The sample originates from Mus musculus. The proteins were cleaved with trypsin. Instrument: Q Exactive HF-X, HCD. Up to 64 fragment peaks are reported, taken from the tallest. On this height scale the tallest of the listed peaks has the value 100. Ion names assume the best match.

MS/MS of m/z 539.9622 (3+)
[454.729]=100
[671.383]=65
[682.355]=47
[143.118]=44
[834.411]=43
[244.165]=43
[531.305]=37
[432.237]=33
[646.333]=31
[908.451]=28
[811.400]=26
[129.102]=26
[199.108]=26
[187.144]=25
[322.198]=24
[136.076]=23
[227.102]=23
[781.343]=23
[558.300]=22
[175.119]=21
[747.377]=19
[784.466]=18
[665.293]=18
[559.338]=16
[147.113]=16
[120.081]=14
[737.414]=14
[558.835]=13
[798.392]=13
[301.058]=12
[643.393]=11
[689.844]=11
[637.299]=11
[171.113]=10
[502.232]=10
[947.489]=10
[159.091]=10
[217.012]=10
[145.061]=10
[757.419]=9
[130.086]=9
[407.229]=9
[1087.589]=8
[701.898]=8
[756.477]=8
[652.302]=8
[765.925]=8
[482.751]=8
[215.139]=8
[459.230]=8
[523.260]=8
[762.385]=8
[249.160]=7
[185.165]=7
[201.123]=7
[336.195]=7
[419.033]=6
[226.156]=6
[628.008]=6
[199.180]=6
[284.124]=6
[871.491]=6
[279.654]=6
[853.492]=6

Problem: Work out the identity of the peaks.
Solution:
mz,ion
175.119,y1+
432.237,y3+
531.305,y4+
646.333,y5+
747.377,y6+
834.411,y7+
947.489,y8+
701.898,y12++
737.414,y13++
765.925,y14++
145.061,b2+
459.230,b5+
558.300,b6+
279.654,b6++
671.383,b7+
336.195,b7++
784.466,b8+
871.491,b9+
1087.589,b11+
757.419,y14-NH3++
853.492,b9-H2O+
643.393,a7+
756.477,a8+
502.232,TDVW internal
159.091,immonium W

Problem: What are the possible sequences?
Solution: SGASRVLISTDVWAR
Certainty: very high